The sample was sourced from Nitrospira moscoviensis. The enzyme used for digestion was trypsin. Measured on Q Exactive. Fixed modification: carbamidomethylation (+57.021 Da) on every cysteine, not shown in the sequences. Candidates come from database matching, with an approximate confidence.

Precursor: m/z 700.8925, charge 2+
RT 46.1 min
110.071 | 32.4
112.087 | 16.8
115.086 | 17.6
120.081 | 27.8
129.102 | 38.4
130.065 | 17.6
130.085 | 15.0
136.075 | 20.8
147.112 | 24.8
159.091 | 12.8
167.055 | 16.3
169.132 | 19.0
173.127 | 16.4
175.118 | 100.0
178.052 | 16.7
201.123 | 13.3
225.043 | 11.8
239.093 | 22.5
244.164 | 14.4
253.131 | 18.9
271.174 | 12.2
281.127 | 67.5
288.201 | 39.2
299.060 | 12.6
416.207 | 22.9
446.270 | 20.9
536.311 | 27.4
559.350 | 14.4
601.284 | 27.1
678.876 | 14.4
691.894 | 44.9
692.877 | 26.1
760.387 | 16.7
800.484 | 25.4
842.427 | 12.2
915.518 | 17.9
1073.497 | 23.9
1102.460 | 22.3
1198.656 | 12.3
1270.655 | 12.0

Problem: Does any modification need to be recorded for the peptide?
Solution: No, there is none to report.

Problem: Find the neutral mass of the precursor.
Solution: Neutral mass = 2 × (m/z − 1.00728) = 1399.770 Da.

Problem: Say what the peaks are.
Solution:
  175.12 y1
  691.89 parent-H2O++
  288.20 y2
  536.31 y9++
  601.28 b5
  800.48 y7
  446.27 y4
  915.52 y8
  112.09 imm R-NH3
  173.13 a2
  559.35 y5
  201.12 b2
  271.17 y2-NH3
  842.43 b7
  1270.66 y11-NH3

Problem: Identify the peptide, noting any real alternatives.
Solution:
  LSERDQLIGTLR, almost certain

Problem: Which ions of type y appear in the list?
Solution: y1, y2, y4, y5, y7, y8 and y9.